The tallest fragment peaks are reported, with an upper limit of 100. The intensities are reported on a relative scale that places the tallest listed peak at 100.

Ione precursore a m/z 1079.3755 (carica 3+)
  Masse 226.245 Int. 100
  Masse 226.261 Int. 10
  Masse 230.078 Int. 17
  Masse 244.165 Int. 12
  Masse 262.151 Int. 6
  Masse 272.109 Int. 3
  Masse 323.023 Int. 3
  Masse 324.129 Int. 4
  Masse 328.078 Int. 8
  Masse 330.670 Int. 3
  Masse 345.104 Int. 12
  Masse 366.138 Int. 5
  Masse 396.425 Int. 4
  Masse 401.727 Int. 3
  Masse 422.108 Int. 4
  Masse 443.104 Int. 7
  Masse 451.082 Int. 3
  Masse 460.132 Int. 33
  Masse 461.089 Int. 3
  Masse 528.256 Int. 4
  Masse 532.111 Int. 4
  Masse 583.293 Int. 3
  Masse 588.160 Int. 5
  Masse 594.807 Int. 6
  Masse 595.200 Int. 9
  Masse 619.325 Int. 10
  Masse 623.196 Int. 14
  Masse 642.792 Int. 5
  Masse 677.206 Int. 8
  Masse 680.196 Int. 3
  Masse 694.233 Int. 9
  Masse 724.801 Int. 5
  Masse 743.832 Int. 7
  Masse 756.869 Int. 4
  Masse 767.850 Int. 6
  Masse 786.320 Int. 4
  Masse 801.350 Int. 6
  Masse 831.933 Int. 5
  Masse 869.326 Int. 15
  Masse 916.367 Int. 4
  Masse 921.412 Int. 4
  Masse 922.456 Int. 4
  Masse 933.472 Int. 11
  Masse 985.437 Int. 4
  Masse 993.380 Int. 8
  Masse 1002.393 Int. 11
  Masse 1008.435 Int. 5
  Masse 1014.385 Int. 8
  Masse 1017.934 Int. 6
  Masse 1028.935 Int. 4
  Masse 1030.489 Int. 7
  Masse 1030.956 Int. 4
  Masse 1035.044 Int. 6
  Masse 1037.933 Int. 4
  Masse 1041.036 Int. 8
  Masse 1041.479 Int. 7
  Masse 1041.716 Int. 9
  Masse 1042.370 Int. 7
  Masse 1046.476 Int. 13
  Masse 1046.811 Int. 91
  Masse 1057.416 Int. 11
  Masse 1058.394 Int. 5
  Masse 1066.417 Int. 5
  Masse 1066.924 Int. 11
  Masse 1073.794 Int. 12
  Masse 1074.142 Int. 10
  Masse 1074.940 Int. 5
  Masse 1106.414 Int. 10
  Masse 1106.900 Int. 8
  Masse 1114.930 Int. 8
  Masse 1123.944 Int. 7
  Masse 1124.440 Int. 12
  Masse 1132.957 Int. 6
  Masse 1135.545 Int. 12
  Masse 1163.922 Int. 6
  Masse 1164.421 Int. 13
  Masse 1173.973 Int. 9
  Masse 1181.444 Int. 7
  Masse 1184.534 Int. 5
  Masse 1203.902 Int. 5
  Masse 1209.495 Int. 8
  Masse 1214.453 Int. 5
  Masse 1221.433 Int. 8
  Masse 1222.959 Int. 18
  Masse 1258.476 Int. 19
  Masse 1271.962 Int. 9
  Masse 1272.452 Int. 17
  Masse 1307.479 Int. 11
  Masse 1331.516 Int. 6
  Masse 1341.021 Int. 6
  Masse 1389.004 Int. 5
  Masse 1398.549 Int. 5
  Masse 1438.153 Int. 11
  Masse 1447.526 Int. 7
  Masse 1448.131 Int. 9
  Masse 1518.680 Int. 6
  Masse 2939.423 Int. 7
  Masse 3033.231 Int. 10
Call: DNDDYATDDGAGDDDDS(+79.97)DNDLRS(+79.97)PLM(+15.99)SR, medium; alternatively DNDDYAT(+79.97)DDGAGDDDDSDNDLRS(+79.97)PLM(+15.99)SR, very low
Same sequence; the site is what is uncertain.
Protein's organism: Arabidopsis thaliana; Precursor neutral mass: 3235.105 Da
Identified fragments (top candidate):
230.08  b(2)
262.15  y(2)
328.08  b(3)-NH3
345.10  b(3)
443.10  b(4)-NH3
460.13  b(4)
528.26  y(8)++
595.20  a(5)
619.33  y(5)
623.20  b(5)
642.79  y(10)++
677.21  b(6)-NH3
694.23  b(6)
786.32  y(6)
993.38  y(17)-H3PO4++
1041.04  y(27)+++
1042.37  y(17)++
1057.42  y(19)-H3PO4++
1106.41  y(19)++
1114.93  y(20)-H3PO4++
1163.92  y(20)++
1164.42  y(20)++ M+1
1221.43  y(21)++
1222.96  y(22)-H3PO4++
1258.48  y(23)-H3PO4++
1271.96  y(22)++
1307.48  y(23)++
1389.00  y(24)++

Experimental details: Species sampled: Arabidopsis thaliana. Sample conditions: strain: Col-0; genotype: wild type; material: root; treatment: abscisic acid (ABA); dose: 50 µM; time: 0 min; extract: phosphopeptide enrichment (HAMMOC). The protease here was trypsin. The spectra come from Q Exactive, and fragmentation was by HCD.